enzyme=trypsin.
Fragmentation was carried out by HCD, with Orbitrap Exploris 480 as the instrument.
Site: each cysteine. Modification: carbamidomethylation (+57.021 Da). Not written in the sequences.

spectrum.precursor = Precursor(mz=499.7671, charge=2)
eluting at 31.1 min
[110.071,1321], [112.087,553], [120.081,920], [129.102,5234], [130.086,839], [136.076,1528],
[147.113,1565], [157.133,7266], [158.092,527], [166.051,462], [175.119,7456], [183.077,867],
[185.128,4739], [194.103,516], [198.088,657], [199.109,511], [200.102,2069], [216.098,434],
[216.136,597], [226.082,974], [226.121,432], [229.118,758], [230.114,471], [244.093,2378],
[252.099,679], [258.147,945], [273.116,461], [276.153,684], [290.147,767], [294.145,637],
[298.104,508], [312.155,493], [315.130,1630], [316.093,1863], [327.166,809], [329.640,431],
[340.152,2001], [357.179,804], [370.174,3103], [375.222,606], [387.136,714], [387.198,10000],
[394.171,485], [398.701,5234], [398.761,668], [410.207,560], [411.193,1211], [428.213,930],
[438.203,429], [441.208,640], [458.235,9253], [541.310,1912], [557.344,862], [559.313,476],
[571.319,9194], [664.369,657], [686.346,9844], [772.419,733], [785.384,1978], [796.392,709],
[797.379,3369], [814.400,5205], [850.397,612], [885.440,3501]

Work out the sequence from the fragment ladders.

The uncharged mass of the precursor at m/z 499.7671 (2+) is 997.520 Da.

y series, reading in from the C-terminus, initial value water plus a proton (19.018):
y1 175.119: +156.101 = R
y2 290.147: +115.028 = D
y3 387.198: +97.051 = P
y4 458.235: +71.037 = A
y5 571.319: +113.084 = L/I
y6 686.346: +115.027 = D
y7 814.400: +128.054 = Q
y8 885.440: +71.040 = A
Interval from the last y ion to the full peptide (MH+): 113.09 = L/I

Reading the b ions from the N-terminus, with a proton (1.007) as the start:
b2 185.128: +184.121 = tentatively A + L/I, order unknown
b4 428.213: +243.085 = tentatively D + Q, or E + N, or G + W, order unknown

This spectrum was matched to LAQDLAPDR, which has a computed mass of 997.519 Da. Telling L from I takes more than these masses.

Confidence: 99%
Interpreted peaks: 112.087 is immonium R-NH3 | 157.133 is a(2)+ | 158.092 is y(1)-NH3+ | 175.119 is y(1)+ | 185.128 is b(2)+ | 200.102 is int(AQ) | 216.098 is int(QD-CO) | 229.118 is int(DL) | 244.093 is int(QD) | 273.116 is y(2)-NH3+ | 290.147 is y(2)+ | 315.130 is int(AQD) | 357.179 is int(QDL) | 370.174 is y(3)-NH3+ | 387.198 is y(3)+ | 398.701 is y(7)-H2O++ | 410.207 is b(4)-H2O+ | 428.213 is b(4)+ | 441.208 is y(4)-NH3+ | 458.235 is y(4)+ | 571.319 is y(5)+ | 686.346 is y(6)+ | 796.392 is y(7)-H2O+ | 797.379 is y(7)-NH3+ | 814.400 is y(7)+ | 885.440 is y(8)+